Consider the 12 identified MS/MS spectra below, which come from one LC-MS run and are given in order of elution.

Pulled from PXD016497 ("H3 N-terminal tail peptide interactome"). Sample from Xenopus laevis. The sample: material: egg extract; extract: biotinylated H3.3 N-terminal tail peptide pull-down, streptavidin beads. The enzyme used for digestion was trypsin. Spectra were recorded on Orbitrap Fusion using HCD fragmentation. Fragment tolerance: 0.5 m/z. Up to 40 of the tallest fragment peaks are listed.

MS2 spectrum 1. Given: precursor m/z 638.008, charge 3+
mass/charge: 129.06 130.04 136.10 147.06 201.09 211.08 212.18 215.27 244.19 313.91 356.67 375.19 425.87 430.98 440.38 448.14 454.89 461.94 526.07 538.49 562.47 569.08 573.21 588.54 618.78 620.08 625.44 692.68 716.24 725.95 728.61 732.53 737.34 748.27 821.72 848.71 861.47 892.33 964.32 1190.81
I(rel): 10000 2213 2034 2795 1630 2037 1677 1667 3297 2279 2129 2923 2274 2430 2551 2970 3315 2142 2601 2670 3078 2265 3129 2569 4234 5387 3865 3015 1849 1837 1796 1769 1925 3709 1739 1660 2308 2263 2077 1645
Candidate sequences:
- SEVLRVTHELQAMRDK: strong
Marked peaks:
y1-H2O	129.06
y1	147.06
b4 2+	215.27
b8 2+	461.94
b9 2+	526.07
y5	620.08
y6	748.27
y14 2+	848.71
y7	861.47

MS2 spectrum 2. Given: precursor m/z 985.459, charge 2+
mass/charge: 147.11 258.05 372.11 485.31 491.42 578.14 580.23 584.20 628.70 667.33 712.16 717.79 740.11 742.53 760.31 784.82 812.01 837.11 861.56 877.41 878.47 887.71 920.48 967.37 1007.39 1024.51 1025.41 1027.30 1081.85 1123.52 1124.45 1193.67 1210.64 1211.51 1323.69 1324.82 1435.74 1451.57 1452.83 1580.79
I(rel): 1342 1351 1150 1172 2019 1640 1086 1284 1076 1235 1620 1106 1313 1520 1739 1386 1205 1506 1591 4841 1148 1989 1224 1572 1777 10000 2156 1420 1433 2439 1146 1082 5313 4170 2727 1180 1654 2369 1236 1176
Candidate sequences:
- GTSGSEQLSVFGQNSGASEK: very strong
Marked peaks:
y1	147.11
y2-H2O	258.05
b5-H2O	372.11
y5	491.42
y6	578.14
b8	760.31
y9	877.41
y9 13C	878.47
y10-NH3	1007.39
y10	1024.51
y10 13C	1025.41
y11	1123.52
y11 13C	1124.45
y12	1210.64
y12 13C	1211.51
y13	1323.69
y13 13C	1324.82
y14	1451.57
y15	1580.79

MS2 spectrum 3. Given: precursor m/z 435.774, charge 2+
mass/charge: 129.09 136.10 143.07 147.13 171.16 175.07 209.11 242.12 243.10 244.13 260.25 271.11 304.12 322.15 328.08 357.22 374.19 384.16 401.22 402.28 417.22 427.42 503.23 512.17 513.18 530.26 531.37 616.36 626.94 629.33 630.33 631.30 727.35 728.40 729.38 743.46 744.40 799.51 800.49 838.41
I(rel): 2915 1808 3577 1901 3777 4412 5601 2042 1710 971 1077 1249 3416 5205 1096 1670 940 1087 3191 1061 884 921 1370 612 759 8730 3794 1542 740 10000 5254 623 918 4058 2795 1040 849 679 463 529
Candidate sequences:
- AAVVEILR: very strong
Marked peaks:
b2	143.07
y1	175.07
b3	242.12
y2-NH3	271.11
y3-NH3	384.16
y3	401.22
y3 13C	402.28
y4-H2O	512.17
y4-NH3	513.18
y4	530.26
y4 13C	531.37
y5	629.33
y5 13C	630.33
y6	728.40
y7	799.51

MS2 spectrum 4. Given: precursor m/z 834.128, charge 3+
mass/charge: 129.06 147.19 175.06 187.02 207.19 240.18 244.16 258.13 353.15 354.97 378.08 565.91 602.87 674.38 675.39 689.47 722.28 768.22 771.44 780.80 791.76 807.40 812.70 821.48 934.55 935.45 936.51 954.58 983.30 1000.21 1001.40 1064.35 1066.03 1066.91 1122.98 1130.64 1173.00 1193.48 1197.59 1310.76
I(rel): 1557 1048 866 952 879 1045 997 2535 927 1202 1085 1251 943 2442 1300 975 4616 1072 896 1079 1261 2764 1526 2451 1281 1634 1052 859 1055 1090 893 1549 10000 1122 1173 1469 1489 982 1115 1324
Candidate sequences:
- GVTIPYRPKPSSSPVIFAGGQVSR: strong
Marked peaks:
a2	129.06
y1	175.06
b3-H2O	240.18
y2-H2O	244.16
b3	258.13
b4-H2O	353.15
y11 2+	565.91
y7	674.38
y7 13C	675.39
y8	821.48
y9	934.55
y18 2+	935.45
y20 2+	1066.03
y11	1130.64
y22 2+	1173.00

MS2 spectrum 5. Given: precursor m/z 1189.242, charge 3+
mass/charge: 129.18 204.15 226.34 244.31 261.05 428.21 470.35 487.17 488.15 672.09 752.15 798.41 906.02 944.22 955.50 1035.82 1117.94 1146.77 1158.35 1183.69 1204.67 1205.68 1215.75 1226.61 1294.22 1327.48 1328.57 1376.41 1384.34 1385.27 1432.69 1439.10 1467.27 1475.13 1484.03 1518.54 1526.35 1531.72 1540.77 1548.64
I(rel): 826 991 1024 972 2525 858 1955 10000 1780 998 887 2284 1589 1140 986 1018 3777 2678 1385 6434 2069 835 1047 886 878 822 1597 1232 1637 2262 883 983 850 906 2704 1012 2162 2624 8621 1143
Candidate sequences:
- KSPDEDQNEDQELQVTSTVRPEEIPTIPENK: strong
Marked peaks:
y1-H2O	129.18
y4 2+	244.31
y2	261.05
b4	428.21
y4	487.17
y4 13C	488.15
b6	672.09
y7	798.41
y16 2+	906.02
y17 2+	955.50
y29 3+	1117.94
y30 3+	1146.77
b10	1158.35
y21 2+	1204.67
b23 2+	1328.57
y25-NH3 2+ or y25-H2O 2+	1439.10
b26-NH3 2+ or b26-H2O 2+	1475.13
b26 2+	1484.03
b27-NH3 2+ or b27-H2O 2+	1531.72

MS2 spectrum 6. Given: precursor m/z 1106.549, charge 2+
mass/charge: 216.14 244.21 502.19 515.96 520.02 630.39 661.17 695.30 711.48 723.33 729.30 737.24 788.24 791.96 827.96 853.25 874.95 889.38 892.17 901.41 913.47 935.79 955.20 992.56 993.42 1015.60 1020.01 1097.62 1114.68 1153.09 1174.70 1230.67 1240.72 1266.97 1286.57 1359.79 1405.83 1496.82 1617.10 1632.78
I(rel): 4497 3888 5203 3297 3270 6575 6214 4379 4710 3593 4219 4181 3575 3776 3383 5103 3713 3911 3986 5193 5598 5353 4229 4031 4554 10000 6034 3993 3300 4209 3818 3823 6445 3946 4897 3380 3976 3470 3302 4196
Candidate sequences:
- YAGSALQYEDVNTAVQNLQK: strong
Marked peaks:
y4	502.19
y5	630.39
y6	729.30
y8	901.41
y9	1015.60
prec-H2O 2+	1097.62
y10	1114.68

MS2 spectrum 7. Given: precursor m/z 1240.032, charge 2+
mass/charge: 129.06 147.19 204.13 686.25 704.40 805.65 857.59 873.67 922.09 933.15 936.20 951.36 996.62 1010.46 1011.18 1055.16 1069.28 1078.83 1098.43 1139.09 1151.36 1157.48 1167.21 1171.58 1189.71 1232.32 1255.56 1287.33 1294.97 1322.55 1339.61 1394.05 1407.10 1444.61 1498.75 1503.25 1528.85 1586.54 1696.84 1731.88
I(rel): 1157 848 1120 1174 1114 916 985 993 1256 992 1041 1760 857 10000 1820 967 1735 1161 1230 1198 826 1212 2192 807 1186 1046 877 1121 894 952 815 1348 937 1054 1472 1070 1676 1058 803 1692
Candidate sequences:
- NMVDPRDIDDDLEGEVTEECGK: strong
Marked peaks:
y1-H2O	129.06
y1	147.19
y2	204.13
y9	951.36
y18 2+	1010.46
b21 2+	1167.21
b10	1171.58
b13	1528.85
b15-H2O	1696.84

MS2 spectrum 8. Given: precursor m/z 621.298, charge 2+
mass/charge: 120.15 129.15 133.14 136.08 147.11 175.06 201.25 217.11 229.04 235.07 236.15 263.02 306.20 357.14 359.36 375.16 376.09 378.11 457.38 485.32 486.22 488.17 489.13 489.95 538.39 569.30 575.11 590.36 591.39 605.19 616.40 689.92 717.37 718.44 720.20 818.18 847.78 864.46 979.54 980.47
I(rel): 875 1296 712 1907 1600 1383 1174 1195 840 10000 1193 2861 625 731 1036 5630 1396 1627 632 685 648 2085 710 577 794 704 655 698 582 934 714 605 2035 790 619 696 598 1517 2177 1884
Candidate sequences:
- DFDFTQLPMK: very strong
Marked peaks:
imm(F)	120.15
y1-H2O	129.15
y1	147.11
a2	235.07
b2	263.02
y3-H2O	357.14
y6 2+	359.36
y3	375.16
y3 13C	376.09
b3	378.11
y4	488.17
y4 13C	489.13
y5	616.40
y6	717.37
y6 13C	718.44
y7	864.46
y8	979.54

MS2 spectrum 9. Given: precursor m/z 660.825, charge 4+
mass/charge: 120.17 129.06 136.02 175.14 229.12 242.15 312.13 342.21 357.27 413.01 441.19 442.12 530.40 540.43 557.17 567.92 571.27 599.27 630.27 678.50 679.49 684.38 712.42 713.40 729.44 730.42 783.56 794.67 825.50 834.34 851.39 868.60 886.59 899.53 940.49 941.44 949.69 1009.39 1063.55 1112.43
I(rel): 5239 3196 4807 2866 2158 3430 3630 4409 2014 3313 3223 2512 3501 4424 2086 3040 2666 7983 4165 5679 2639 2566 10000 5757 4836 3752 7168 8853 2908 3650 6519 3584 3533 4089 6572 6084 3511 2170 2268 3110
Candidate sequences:
- ERISLLLDPGSFAEYDM[Oxidation]FVEHR: very strong
Marked peaks:
imm(F)	120.17
imm(Y)	136.02
y1	175.14
y2	312.13
y3	441.19
y4	540.43
y8 2+	557.17
y14 3+	567.92
a5	571.27
b5	599.27
a6	684.38
b6	712.42
b6 13C	713.40
b7	825.50
y6	834.34
b8	940.49
y8	1112.43

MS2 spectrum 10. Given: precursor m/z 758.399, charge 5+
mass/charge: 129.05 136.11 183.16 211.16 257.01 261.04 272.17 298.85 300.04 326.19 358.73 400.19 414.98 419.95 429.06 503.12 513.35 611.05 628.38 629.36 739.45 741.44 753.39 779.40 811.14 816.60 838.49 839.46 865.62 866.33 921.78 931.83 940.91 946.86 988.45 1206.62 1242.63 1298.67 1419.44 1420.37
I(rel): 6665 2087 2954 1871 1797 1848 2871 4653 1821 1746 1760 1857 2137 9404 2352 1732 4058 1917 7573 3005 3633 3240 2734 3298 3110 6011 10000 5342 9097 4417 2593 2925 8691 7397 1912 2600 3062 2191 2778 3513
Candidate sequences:
- [Acetyl]-SGLKPETEHNNNNIEEEVRTLFVSGLPIDIKPR: strong
Marked peaks:
y2	272.17
y3	400.19
y7 2+	419.95
y4	513.35
y5	628.38
y5 13C	629.36
b13 2+	739.45
y6	741.44
b21 3+	816.60
y7	838.49
y7 13C	839.46
b22 3+	865.62
b8-H2O	866.33
b24-H2O 3+ or b24-NH3 3+	921.78
b25 3+	946.86
b25 2+	1419.44

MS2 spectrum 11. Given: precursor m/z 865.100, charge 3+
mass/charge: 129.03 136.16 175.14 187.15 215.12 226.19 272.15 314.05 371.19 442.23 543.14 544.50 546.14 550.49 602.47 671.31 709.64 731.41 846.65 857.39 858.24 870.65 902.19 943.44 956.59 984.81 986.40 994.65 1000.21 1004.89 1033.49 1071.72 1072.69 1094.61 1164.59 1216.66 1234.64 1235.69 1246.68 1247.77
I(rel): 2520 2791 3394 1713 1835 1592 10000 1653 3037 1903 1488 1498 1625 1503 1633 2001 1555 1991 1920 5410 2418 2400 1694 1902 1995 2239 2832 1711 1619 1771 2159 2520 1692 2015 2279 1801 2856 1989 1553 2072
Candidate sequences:
- EIAVGNSEGEIFIYDVGEQTAVPR: very strong
Marked peaks:
imm(Y)	136.16
y1	175.14
a2	215.12
y2	272.15
b3	314.05
y3	371.19
y4	442.23
b11 2+	550.49
b7 or y6	671.31
y8 or b9	857.39
y9	956.59
b10	986.40
y11-H2O	1216.66
y11	1234.64
y11 13C	1235.69
b12	1246.68

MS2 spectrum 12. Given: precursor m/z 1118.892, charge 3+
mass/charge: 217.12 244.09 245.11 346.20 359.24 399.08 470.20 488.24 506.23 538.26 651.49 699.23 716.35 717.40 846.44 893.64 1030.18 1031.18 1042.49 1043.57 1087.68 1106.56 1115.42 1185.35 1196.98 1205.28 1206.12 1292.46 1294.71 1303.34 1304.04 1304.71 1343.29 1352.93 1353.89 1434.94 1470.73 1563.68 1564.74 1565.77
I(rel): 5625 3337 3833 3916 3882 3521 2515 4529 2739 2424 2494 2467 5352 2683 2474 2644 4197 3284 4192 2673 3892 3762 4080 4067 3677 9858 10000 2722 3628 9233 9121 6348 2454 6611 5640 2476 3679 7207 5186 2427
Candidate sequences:
- MITAAYVPVPTYHSLFPDSMTSTQPLFPSR: strong
Marked peaks:
a2	217.12
b2	245.11
b3	346.20
y3	359.24
b5-H2O	470.20
b5	488.24
y4	506.23
b6	651.49
y6	716.35
y6 13C	717.40
y21 2+	1205.28
y23 2+	1303.34
y24 2+	1352.93
y14	1563.68
y14 13C	1564.74